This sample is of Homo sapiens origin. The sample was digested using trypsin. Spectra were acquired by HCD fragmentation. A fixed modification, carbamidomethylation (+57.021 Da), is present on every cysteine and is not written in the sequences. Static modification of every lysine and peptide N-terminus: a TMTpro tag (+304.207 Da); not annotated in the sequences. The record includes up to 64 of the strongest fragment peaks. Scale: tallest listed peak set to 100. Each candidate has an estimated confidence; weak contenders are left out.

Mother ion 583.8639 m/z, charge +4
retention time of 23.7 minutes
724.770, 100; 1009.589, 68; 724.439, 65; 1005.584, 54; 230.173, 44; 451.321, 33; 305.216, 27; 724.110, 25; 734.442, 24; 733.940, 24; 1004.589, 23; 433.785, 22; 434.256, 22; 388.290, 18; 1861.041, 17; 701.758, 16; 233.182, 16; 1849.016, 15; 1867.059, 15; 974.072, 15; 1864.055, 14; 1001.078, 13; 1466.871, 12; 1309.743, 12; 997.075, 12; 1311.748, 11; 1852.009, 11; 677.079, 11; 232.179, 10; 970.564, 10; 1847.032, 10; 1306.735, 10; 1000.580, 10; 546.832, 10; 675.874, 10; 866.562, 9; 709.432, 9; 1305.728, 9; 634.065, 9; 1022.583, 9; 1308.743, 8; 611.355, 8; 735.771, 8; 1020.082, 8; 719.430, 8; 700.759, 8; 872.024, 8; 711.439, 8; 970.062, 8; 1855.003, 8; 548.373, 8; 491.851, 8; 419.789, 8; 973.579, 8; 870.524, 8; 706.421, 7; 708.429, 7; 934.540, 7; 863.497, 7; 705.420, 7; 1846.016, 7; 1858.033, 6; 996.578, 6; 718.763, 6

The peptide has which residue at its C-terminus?
Lysine, written K.

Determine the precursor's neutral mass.
Mass (neutral) 2331.426 Da, computed as (m/z − 1.00728) × 4.

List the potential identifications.
EKPEEEVKK - 99%

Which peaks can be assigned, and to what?
305.22 cleaved tag, 433.79 b2++, 434.26 b1, 451.32 y1, 491.85 y3++, 546.83 b4++, 611.36 b5++, 675.87 b6++, 733.94 y7++, 734.44 y7++ M+1, 866.56 b2, 1466.87 y7

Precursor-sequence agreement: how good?
Taking 583.8612 as the calculated m/z, the error equals +4.7 ppm.

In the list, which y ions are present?
y1, y3 and y7.

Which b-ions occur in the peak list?
b1, b2, b4, b5 and b6.